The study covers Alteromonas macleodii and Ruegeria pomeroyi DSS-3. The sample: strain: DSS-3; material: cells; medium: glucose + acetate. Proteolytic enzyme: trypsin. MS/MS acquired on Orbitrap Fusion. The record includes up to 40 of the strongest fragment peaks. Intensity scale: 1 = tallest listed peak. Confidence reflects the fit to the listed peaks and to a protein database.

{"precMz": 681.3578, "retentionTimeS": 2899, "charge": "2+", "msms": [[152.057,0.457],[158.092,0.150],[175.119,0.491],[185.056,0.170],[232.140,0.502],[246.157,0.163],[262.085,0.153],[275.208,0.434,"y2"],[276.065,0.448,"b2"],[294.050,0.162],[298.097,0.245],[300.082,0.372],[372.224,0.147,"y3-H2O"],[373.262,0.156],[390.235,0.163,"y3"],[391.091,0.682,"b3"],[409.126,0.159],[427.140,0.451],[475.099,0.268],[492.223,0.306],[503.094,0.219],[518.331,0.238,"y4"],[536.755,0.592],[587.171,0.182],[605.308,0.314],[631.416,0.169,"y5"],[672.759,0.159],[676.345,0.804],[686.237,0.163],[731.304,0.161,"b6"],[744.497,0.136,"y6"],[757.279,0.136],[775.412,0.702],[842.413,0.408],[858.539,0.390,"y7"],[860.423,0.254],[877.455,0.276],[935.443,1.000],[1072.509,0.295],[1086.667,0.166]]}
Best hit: DC[+57.0215]DINLIKDKK
Confidence: firm, 99%
PTMs: carbamidomethylation on C2
Formula: C57H100N16O20S
Calculated monoisotopic mass: 1360.7021 Da
Bond coverage: 8 of 10
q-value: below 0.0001
Organism: Ruegeria pomeroyi
Neutral mass: 1360.701 Da
Order not shown by the fragments: D1-C2